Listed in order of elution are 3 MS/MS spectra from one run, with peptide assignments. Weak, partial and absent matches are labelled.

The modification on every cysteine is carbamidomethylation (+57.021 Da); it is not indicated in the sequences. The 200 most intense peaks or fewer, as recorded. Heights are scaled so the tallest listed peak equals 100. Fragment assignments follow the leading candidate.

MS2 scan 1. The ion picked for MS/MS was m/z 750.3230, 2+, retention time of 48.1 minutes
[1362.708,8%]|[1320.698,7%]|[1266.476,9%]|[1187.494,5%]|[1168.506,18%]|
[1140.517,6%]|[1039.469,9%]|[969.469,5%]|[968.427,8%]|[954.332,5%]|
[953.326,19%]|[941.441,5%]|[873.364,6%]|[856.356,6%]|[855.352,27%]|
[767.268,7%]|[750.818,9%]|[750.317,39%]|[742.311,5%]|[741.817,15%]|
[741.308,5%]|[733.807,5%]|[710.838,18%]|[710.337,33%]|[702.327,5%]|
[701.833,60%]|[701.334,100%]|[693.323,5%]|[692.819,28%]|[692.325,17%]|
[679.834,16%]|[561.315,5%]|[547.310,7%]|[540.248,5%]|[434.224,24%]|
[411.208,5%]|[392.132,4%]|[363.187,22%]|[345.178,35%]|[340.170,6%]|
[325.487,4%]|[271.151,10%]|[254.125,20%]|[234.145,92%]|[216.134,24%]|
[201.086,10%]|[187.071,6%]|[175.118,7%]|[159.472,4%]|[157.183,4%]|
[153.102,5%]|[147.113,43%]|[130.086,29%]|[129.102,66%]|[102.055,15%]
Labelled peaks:
147.11 → y1
234.15 → y2
363.19 → y3
434.22 → y4
547.31 → y5
271.15 → b2
767.27 → b6
953.33 → b8
129.10 → y1-H2O
130.09 → y1-NH3
216.13 → y2-H2O
345.18 → y3-H2O
254.13 → b2-NH3
340.17 → b3-H3PO4
411.21 → b4-H3PO4
540.25 → b5-H3PO4
855.35 → b8-H3PO4
1039.47 → b10-H3PO4
701.33 → prec-H3PO4 2+
750.32 → prec 2+
187.07 → int(EG)
201.09 → int(AE)
102.06 → imm(E)
701.83 → prec-H3PO4 2+ M+1
750.82 → prec 2+ M+1
856.36 → b8-H3PO4 M+1
954.33 → b8 M+1
Proposed peptide: NRS(ph)AEEGELAESK, probability 99%
Monoisotopic mass: 1498.6301 Da; From protein: 182 kDa tankyrase-1-binding protein (TNKS1BP1, Q9C0C2)

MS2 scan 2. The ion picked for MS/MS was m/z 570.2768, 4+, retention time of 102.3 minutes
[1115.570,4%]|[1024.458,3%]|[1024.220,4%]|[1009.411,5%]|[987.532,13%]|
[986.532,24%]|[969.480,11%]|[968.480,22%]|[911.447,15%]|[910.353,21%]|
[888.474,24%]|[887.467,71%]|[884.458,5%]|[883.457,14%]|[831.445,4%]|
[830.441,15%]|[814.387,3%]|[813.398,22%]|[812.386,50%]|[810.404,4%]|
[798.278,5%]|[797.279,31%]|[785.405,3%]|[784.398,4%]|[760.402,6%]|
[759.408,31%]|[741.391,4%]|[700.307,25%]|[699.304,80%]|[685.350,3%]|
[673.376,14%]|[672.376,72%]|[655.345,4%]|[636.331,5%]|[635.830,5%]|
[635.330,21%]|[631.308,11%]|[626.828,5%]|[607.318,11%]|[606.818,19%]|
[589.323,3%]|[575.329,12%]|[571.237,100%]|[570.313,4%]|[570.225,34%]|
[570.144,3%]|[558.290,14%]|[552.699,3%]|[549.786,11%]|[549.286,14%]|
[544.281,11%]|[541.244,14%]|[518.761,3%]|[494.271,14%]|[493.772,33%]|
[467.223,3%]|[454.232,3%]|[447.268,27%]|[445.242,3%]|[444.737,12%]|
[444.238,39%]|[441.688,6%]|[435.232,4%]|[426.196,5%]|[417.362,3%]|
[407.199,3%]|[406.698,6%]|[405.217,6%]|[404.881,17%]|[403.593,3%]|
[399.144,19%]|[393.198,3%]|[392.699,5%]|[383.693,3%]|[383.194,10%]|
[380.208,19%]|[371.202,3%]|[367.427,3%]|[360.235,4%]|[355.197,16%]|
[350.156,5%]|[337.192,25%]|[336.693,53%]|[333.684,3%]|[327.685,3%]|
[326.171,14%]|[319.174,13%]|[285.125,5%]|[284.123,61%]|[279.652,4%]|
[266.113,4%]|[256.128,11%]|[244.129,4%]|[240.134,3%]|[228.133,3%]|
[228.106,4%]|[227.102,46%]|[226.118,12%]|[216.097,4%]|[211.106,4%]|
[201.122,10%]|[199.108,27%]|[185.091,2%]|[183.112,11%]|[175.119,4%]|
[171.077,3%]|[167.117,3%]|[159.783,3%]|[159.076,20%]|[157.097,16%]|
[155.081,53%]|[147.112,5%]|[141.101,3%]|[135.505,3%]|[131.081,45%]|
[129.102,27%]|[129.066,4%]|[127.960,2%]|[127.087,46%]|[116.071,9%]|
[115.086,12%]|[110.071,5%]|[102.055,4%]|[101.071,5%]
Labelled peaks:
147.11 → y1
360.24 → y3
447.27 → y4
575.33 → y5
672.38 → y6
336.69 → y6 2+
759.41 → y7
380.21 → y7 2+
830.44 → y8
887.47 → y9
444.24 → y9 2+
986.53 → y10
493.77 → y10 2+
1115.57 → y11
558.29 → y11 2+
606.82 → y12 2+
404.88 → y12 3+
635.33 → y13 2+
159.08 → b2
797.28 → b7
399.14 → b7 2+
910.35 → b8
129.10 → y1-H2O
279.65 → y5-NH3 2+
655.35 → y6-NH3
327.69 → y6-H2O 2+
741.39 → y7-H2O
371.20 → y7-H2O 2+
435.23 → y9-H2O 2+
549.29 → y11-H2O 2+
699.30 → b7-H3PO4
350.16 → b7-H3PO4 2+
812.39 → b8-H3PO4
406.70 → b8-H3PO4 2+
911.45 → b9-H3PO4
968.48 → b10-H3PO4
131.08 → a2
127.09 → int(GP-CO)
129.07 → int(GA)
155.08 → int(GP)
157.10 → int(VG)
185.09 → int(SP)
199.11 → int(PE-CO)
216.10 → int(QS)
226.12 → int(PQ)
227.10 → int(PE)
228.13 → int(VGA)
256.13 → int(ASP)
266.11 → int(GPE-H2O)
284.12 → int(GPE)
326.17 → int(PEV)
383.19 → int(VGPE)
101.07 → imm(Q)
102.06 → imm(E)
228.11 → int(PE) M+1
285.13 → int(GPE) M+1
337.19 → y6 2+ M+1
405.22 → y12 3+ M+1
407.20 → b8-H3PO4 2+ M+1
444.74 → y9 2+ M+1
445.24 → y9 2+ M+2
494.27 → y10 2+ M+1
549.79 → y11-H2O 2+ M+1
607.32 → y12 2+ M+1
635.83 → y13 2+ M+1
636.33 → y13 2+ M+2
673.38 → y6 M+1
700.31 → b7-H3PO4 M+1
798.28 → b7 M+1
831.45 → y8 M+1
888.47 → y9 M+1
969.48 → b10-H3PO4 M+1
987.53 → y10 M+1
Proposed peptide: SAAS(ph)REDLVGPEVGASPQSGRK, probability 90%; else S(ph)AASREDLVGPEVGASPQSGRK, probability 5%
Monoisotopic mass: 2277.0751 Da; From protein: Ras-specific guanine nucleotide-releasing factor RalGPS2 (RALGPS2, Q86X27)

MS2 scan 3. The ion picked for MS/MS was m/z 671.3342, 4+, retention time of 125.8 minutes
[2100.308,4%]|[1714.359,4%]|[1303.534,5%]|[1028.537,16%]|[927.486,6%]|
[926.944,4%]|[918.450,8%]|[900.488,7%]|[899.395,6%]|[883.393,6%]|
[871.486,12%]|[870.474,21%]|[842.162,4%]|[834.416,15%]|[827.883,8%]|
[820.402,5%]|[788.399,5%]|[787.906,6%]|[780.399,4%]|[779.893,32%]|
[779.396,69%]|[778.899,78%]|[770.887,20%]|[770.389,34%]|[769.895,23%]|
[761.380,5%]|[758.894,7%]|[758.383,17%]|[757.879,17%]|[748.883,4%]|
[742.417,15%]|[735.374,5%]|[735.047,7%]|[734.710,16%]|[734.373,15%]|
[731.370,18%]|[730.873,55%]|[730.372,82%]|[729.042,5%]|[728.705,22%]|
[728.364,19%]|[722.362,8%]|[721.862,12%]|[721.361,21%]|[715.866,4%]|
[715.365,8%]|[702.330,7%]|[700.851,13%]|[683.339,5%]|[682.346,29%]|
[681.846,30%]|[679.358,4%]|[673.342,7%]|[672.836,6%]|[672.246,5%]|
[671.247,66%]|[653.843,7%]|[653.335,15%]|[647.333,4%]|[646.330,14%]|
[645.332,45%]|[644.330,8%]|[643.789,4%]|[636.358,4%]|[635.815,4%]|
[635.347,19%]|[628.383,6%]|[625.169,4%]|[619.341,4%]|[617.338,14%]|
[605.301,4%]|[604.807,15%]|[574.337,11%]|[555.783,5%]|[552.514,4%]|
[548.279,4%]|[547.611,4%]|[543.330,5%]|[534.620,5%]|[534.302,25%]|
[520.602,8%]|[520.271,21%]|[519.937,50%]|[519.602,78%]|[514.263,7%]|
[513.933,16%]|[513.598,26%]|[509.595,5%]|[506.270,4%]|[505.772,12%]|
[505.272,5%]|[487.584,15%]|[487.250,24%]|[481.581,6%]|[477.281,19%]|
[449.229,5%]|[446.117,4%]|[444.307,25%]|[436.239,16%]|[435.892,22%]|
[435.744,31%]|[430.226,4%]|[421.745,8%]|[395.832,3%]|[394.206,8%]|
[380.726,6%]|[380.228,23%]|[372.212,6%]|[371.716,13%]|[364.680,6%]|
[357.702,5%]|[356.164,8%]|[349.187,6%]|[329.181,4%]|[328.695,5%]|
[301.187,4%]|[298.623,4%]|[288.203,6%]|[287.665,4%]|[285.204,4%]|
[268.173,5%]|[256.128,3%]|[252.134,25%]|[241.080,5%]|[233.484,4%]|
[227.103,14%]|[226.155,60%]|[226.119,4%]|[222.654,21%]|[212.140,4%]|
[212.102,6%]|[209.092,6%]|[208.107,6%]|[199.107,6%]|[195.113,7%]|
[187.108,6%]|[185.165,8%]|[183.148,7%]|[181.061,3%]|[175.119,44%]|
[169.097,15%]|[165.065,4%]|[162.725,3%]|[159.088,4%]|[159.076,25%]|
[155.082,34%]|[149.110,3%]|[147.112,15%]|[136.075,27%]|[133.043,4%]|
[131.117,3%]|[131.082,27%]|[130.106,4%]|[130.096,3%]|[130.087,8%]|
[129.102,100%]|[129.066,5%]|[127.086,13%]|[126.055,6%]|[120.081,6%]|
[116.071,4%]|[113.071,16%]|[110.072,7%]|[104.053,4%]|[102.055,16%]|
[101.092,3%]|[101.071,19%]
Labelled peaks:
175.12 → y1
444.31 → y3
222.65 → y3 2+
328.70 → y5 2+
702.33 → y12 2+
827.88 → y15 2+
683.34 → y19 3+
159.08 → b2
256.13 → b3
635.35 → b7
900.49 → b10
1028.54 → b11
604.81 → y11-H3PO4 2+
653.34 → y12-H3PO4 2+
681.85 → y13-H3PO4 2+
730.37 → y14-H3PO4 2+
778.90 → y15-H3PO4 2+
883.39 → y16-NH3 2+
617.34 → b7-H2O
715.37 → b8-NH3
357.70 → b8-H2O 2+
505.77 → b11-H2O 2+
131.08 → a2
252.13 → int(PPG)
349.19 → int(PPGP)
380.23 → int(KPPG)
394.21 → int(PPAQ)
477.28 → int(PKPPG)
548.28 → int(PGPPAQ)
574.34 → int(PKPPGP)
101.07 → imm(Q)
506.27 → b11-H2O 2+ M+1
682.35 → y13-H3PO4 2+ M+1
730.87 → y14-H3PO4 2+ M+1
731.37 → y14-H3PO4 2+ M+2
779.40 → y15-H3PO4 2+ M+1
779.89 → y15-H3PO4 2+ M+2
780.40 → y15-H3PO4 2+ M+3
Proposed peptide: GTPKPPGPPAQPPGPPNAS(ph)SNPDLRR, probability 55%; else GTPKPPGPPAQPPGPPNASS(ph)NPDLRR, probability 35%
From protein: Misshapen-like kinase 1 (MINK1, Q8N4C8)

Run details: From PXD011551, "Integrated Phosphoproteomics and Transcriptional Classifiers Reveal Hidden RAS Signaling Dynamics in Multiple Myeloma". Species: Homo sapiens. Conditions of this sample: health: multiple myeloma; strain: AMO-1; extract: phosphopeptide enrichment (Fe3+-IMAC). Proteins were subjected to digestion with trypsin. Instrument = Q Exactive Plus; fragmentation = HCD.